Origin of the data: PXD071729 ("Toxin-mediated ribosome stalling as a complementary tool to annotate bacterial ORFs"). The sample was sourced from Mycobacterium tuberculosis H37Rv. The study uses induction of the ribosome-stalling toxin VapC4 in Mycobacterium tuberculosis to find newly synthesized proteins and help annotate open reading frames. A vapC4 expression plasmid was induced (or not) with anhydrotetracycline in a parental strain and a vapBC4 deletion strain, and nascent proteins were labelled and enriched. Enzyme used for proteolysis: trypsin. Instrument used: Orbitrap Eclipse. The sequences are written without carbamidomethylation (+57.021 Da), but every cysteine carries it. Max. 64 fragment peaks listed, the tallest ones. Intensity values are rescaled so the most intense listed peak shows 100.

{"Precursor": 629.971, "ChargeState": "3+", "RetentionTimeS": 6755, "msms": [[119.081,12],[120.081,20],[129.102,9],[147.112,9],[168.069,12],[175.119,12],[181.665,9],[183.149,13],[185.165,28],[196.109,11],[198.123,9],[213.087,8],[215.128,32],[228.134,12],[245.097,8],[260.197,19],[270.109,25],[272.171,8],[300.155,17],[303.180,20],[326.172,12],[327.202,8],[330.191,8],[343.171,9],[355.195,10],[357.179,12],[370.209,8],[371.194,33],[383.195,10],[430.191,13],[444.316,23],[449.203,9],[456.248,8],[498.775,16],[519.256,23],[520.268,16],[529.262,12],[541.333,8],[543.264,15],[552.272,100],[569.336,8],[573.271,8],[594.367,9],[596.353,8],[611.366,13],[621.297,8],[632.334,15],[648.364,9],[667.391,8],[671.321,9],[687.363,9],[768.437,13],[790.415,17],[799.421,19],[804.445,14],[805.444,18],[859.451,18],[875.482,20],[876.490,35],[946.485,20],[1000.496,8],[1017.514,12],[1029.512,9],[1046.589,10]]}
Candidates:
  SDLNVPLDEDGTITDAGR (90%)
Modified residues: none | Explained intensity: 13% | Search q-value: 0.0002 | Source protein: Phosphoglycerate kinase (pgk, P9WID1) | Position in protein: 23-40 | Protein's organism: Mycobacterium tuberculosis | Residues whose order the peaks leave open: S1-N4, P6-D10, G11-T12, T14-D15, A16-G17
Labelled peaks:
- y1, 175.119
- y3, 303.180
- y5, 519.256
- y6, 632.334
- y8, 790.415
- b4, 430.191
- b5, 529.262
- y13-H2O++, 671.321